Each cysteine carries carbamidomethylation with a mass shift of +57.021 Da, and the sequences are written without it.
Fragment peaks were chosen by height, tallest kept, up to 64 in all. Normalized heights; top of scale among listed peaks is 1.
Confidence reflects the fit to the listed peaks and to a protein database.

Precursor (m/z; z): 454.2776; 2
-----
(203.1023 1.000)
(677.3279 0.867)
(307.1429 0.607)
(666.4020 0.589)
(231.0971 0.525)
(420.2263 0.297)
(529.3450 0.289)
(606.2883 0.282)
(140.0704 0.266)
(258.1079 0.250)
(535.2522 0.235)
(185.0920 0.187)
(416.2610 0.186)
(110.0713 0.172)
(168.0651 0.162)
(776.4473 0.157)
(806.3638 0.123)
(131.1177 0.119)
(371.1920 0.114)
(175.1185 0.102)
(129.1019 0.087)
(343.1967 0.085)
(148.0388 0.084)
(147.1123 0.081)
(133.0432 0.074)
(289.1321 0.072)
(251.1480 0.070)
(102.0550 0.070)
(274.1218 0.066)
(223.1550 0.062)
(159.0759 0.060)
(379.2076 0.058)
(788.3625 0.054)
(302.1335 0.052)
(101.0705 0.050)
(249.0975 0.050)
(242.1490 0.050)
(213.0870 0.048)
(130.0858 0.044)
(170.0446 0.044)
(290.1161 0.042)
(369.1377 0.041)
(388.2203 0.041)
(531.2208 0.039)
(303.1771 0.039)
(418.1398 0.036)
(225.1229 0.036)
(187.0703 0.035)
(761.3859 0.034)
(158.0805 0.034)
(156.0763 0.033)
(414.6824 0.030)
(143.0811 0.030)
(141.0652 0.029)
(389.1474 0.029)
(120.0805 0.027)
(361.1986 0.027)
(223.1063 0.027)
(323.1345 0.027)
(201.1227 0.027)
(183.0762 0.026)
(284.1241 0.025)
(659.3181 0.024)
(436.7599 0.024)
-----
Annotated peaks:
175.1185 → y1 +R
303.1771 → y2 +Q
416.2610 → y3 +I
529.3450 → y4 +I
666.4020 → y5 +H
242.1490 → b2 +LQ
379.2076 → b3 +H
225.1229 → b2-NH3
361.1986 → b3-H2O
101.0705 → imm(Q)
110.0713 → imm(H)
Putative IDs:
1. LQHIIQR (prob. 90%)
2. LQHLLQR (prob. 10%)
The sequence fits with Ile and with Leu.
Modifications: none | Formula: C40H70N14O10 | Calculated monoisotopic mass: 906.5399 Da | Backbone bonds with an ion: 5 of 6 | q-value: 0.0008
Likely also present: TEAADLCK, charge 2, m/z 454.21; its peaks: y1 147.1123, b2 231.0971, b3 302.1335, y2 307.1429, y3 420.2263, y4 535.2522, y5 606.2883, y6 677.3279, y7 806.3638

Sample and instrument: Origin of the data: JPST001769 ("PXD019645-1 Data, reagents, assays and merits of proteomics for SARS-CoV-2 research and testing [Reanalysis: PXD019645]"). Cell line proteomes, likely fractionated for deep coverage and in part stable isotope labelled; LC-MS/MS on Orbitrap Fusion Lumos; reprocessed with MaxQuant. The proteins were cleaved with trypsin. Analysis was carried out on Orbitrap Fusion Lumos.